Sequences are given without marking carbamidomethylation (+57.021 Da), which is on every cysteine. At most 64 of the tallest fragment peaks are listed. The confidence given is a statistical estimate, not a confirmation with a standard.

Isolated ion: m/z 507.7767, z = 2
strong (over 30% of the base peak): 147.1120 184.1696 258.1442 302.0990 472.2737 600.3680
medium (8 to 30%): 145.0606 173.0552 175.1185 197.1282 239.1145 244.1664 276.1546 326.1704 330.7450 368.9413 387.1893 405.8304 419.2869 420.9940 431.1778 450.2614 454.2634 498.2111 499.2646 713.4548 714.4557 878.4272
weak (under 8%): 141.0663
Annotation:
147.11: y1
276.15: y2
472.27: y4
600.37: y5
713.45: y6
450.26: y8++
173.06: b2
302.10: b3
258.14: y2-H2O
454.26: y4-H2O
145.06: a2
499.26: prec-NH3++
197.13: int PV
326.17: int PVE
Match: DGEIKPVEK (prob. 0.99)
Precursor mass error: -0.5 ppm | Bond coverage: 7 of 8 | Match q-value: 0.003 | Protein match: FecR protein domain-containing protein (Bd2405, Q6MKI5) | Species: Bdellovibrio bacteriovorus | Measured neutral mass: 1013.539 Da | Stretches of unproven order: P6-V7

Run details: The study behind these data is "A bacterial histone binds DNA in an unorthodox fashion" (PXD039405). Sample conditions: organism: Bdellovibrio bacteriovorus; material: cells; extract: whole cell extract; method: Q Exactive, HCD, 120 min gradient. Digestion of the proteins employed trypsin. Which fragmentation method? HCD.